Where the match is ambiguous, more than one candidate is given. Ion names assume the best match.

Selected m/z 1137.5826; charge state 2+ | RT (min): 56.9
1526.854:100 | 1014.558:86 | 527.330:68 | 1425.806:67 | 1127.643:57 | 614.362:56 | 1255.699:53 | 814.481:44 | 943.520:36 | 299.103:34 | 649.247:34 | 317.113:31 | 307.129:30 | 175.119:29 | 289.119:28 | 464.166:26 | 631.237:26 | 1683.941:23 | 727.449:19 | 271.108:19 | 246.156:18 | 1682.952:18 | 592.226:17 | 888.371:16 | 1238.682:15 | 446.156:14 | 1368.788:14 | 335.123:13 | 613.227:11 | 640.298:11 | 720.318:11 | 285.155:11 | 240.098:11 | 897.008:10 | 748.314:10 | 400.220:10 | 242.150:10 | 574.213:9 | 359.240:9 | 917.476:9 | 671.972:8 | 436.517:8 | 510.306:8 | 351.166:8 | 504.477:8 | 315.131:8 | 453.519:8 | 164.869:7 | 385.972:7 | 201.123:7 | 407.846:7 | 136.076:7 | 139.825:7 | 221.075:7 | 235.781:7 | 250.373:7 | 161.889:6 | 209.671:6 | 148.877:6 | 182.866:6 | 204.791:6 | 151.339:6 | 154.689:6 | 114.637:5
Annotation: immonium Y at 136.076 | y1 at 175.119 | int VT at 201.123 | int LQ at 242.150 | y2 at 246.156 | int QGV at 285.155 | a2 at 307.129 | int EQG at 315.131 | b2-18 at 317.113 | b2 at 335.123 | y3 at 359.240 | int TGLQ at 400.220 | b3-18 at 446.156 | b3 at 464.166 | y5-17 at 510.306 | y5 at 527.330 | b4-18 at 574.213 | b4 at 592.226 | y6 at 614.362 | b5-18 at 631.237 | b5 at 649.247 | a6 at 720.318 | y7 at 727.449 | b6 at 748.314 | y8 at 814.481 | b8-18 at 888.371 | y18-18^2+ at 897.008 | y9 at 943.520 | y10 at 1014.558 | y11 at 1127.643 | y12-17 at 1238.682 | y12 at 1255.699 | y13 at 1368.788 | y14 at 1425.806 | y15 at 1526.854 | y17 at 1682.952
Suggested sequence: (ac)-EYEQGVTGLQIAESISPALAR
Chance of being right: 70%
Other contenders: none of these [30%]

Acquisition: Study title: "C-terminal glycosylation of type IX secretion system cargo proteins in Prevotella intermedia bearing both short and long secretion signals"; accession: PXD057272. Species of origin: Prevotella intermedia ATCC 25611 = DSM 20706. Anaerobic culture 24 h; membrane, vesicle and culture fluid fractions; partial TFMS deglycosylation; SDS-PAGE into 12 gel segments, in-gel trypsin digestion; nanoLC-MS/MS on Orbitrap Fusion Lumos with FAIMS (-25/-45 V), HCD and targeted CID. The sample: strain: ATCC 25611; medium: brain-heart infusion and tryptic soy broth with hemin, vitamin K and cysteine; time: 24 h growth. Proteolytic enzyme: trypsin. Recorded on Orbitrap Fusion Lumos.